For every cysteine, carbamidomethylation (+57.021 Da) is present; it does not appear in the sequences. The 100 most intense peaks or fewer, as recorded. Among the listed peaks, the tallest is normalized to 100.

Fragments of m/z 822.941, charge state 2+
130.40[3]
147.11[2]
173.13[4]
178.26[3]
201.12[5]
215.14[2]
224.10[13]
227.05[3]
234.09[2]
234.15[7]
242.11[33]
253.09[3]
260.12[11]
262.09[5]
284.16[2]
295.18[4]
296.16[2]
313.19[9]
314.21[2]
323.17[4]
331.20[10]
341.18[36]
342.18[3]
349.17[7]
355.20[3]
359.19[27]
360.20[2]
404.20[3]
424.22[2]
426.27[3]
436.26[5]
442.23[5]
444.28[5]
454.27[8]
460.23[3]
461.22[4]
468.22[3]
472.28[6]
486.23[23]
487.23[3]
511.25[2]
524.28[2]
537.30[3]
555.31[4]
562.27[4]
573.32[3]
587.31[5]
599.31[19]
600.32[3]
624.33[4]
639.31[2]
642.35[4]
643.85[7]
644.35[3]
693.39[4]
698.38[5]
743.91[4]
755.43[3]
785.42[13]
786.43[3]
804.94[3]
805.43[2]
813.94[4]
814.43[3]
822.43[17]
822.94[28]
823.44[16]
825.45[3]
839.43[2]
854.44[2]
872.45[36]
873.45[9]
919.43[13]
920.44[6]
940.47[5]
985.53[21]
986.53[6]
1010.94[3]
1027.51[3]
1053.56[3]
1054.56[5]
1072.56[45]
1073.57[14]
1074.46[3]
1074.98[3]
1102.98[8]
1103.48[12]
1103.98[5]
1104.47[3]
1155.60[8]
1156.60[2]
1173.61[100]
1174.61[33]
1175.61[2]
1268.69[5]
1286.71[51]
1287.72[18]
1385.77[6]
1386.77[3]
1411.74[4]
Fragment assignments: 147.11 [y1]; 173.13 [internal-TV-CO]; 201.12 [internal-TV]; 215.14 [internal-IT]; 234.15 [y2]; 242.11 [b3-H2O]; 253.09 [internal-HD]; 260.12 [b3]; 314.21 [internal-TVI]; 331.20 [a4]; 341.18 [b4-H2O]; 342.18 [b4-H2O M+1]; 349.17 [y3]; 359.19 [b4]; 360.20 [b4 M+1]; 444.28 [a5]; 454.27 [b5-H2O]; 468.22 [y4-H2O]; 472.28 [b5]; 486.23 [y4]; 487.23 [y4 M+1]; 555.31 [b6-H2O]; 573.32 [b6]; 587.31 [y11²⁺]; 599.31 [y5]; 600.32 [y5 M+1]; 642.35 [b7-H2O]; 643.85 [y12²⁺]; 644.35 [y12²⁺ M+1]; 693.39 [y13²⁺]; 698.38 [y6]; 743.91 [y14²⁺]; 755.43 [b8-H2O]; 785.42 [y7]; 813.94 [parent-H2O²⁺]; 822.94 [parent²⁺]; 823.44 [parent²⁺ M+1]; 854.44 [y8-H2O]; 872.45 [y8]; 873.45 [y8 M+1]; 985.53 [y9]; 986.53 [y9 M+1]; 1054.56 [y10-H2O]; 1072.56 [y10]; 1073.57 [y10 M+1]; 1155.60 [y11-H2O]; 1156.60 [y11-H2O M+1]; 1173.61 [y11]; 1174.61 [y11 M+1]; 1175.61 [y11 M+2]; 1268.69 [y12-H2O]; 1385.77 [y13]; 1386.77 [y13 M+1]; 1411.74 [b14]
Peptide: GTTVITSLSSVLHDSK
Probability correct: 0.99
Formula: C70H121N19O26
Monoisotopic mass: 1643.8730 Da
Matched intensity: 70%
Protein: Cytochrome P450 2C29 (Cyp2c29, Q64458)
Stretches of unproven order: G1-T2

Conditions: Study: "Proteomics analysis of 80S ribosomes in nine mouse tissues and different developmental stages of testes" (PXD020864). Organism of origin: Mus musculus. The sample: material: liver; time: adult; extract: 80S ribosome (monosome) proteins. Digestion: trypsin. MS/MS on Orbitrap Fusion Lumos, fragmentation by HCD.